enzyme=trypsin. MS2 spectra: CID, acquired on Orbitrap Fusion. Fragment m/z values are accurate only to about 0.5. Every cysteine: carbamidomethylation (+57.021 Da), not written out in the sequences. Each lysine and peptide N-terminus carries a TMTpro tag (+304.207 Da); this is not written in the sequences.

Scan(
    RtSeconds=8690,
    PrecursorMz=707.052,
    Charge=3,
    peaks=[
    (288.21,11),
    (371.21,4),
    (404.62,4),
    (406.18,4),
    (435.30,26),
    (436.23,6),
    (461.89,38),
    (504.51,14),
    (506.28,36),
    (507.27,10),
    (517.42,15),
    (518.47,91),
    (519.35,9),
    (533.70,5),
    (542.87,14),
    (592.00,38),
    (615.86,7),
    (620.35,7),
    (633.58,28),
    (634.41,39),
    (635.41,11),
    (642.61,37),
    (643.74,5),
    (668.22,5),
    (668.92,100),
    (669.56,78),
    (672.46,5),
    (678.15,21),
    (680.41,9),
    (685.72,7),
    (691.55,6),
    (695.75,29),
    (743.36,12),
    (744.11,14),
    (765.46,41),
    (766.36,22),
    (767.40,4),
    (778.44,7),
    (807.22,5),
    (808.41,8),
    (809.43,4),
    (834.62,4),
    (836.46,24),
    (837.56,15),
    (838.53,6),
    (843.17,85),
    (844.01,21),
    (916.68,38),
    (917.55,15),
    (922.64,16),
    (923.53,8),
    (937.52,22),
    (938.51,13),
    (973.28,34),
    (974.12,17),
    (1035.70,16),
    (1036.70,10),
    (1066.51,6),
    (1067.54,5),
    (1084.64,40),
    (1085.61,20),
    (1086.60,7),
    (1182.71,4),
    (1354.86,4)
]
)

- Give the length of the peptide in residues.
  A total of 15 residues.

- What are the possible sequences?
  LVYQNIFTAMQAM[Oxidation]IR, probability 0.99

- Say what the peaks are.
  y2 = 288.21, y3 = 435.30, y3 isotope = 436.23, b5 2+ = 461.89, y4 = 506.28, y4 isotope = 507.27, b2 = 517.42, b6 2+ = 518.47, y9 2+ = 542.87, b7 2+ = 592.00, b8-H2O 2+ = 633.58, y5 = 634.41, y5 isotope = 635.41, b8 2+ = 642.61, b9-H2O 2+ = 668.92, b9 2+ = 678.15, b3 = 680.41, b10 2+ = 743.36, y6 = 765.46, y6 isotope = 766.36, b4 = 808.41, b4 isotope = 809.43, y7 = 836.46, y7 isotope = 837.56, b12 2+ = 843.17, b13 2+ = 916.68, b5 = 922.64, b5 isotope = 923.53, y8 = 937.52, y8 isotope = 938.51, b14 2+ = 973.28, b6 = 1035.70, b6 isotope = 1036.70, y9-H2O = 1066.51, y9 = 1084.64, y9 isotope = 1085.61, b7 = 1182.71, b9 = 1354.86